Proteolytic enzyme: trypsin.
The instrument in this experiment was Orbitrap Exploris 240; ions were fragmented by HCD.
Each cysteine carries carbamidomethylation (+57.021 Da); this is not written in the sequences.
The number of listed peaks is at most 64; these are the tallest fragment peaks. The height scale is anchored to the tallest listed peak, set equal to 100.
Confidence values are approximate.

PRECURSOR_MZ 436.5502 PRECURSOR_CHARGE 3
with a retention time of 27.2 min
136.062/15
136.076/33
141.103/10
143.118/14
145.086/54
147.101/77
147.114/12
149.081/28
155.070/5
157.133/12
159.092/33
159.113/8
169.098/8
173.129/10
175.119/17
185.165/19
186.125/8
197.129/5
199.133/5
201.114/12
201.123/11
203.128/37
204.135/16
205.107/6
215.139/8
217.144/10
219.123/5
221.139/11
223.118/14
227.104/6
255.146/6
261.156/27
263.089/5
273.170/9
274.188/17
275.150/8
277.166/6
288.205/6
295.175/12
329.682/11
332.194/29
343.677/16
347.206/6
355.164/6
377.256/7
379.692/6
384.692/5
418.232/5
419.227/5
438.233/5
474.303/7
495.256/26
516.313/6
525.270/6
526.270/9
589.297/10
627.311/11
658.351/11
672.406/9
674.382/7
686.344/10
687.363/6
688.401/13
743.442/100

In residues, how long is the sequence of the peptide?
12 residues.

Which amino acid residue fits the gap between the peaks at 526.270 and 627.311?
A gap of 101.041 fits threonine (T), residue mass 101.048.

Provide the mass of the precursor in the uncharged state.
The value is 1306.629 Da, the product of (m/z − 1.00728) and 3.

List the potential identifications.
* APKDNTWYAGGK - very strong, 99%

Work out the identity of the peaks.
m/z 147.11: y1
m/z 204.14: y2
m/z 261.16: y3
m/z 332.19: y4
m/z 495.26: y5
m/z 169.10: b2
m/z 526.27: b5
m/z 627.31: b6
m/z 186.13: y2-H2O
m/z 141.10: a2
m/z 136.08: immonium Y
m/z 159.09: immonium W